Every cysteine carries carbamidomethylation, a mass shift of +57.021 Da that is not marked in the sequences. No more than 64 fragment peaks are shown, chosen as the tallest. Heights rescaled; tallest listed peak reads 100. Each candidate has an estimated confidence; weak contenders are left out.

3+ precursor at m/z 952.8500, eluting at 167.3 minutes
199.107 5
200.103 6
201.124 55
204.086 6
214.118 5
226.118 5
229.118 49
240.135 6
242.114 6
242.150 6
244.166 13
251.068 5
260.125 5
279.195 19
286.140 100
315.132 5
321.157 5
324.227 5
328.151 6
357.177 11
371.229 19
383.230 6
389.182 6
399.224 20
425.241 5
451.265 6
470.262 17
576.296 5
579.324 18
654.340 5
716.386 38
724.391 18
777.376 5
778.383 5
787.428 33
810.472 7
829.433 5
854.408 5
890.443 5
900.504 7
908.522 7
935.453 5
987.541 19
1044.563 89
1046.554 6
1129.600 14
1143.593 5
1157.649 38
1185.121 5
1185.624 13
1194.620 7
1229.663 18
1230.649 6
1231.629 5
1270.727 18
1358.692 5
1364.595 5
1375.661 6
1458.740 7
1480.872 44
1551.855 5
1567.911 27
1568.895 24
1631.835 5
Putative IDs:
- DLGLAQDSATSTKSPILLGSLAHQIYR selected as M+1 (probable, 85%)
Molecular formula: C125H207N35O41
Calculated monoisotopic mass: 2854.5189 Da
Intensity explained: 72%
Bond coverage: 16 of 26
Taxon: Homo sapiens
Observed mass: 2855.528 Da (M+1 peak)
Peak assignments: internal-AQ at 200.103, a2 at 201.124, b2 at 229.118, internal-SAT-H2O at 242.114, internal-QI at 242.150, internal-SAT at 260.125, b3 at 286.140, internal-AQD at 315.132, y2-NH3 at 321.157, internal-PIL at 324.227, a4 at 371.229, b4 at 399.224, y3 at 451.265, b5 at 470.262, y4 at 579.324, y5 at 716.386, y6 at 787.428, y7 at 900.504, y8 at 987.541, y9 at 1044.563, y21++ at 1129.600, y10 at 1157.649, y22-NH3++ at 1185.121, y22-NH3++ isotope at 1185.624, b24-NH3++ at 1194.620, y11 at 1270.727, b14 at 1375.661, y13 at 1480.872, y14 at 1567.911

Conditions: Organism(s): Homo sapiens. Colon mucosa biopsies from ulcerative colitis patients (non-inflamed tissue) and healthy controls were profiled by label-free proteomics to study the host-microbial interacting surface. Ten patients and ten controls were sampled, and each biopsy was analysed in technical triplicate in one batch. The digest was prepared with trypsin. Method used for fragmentation: HCD.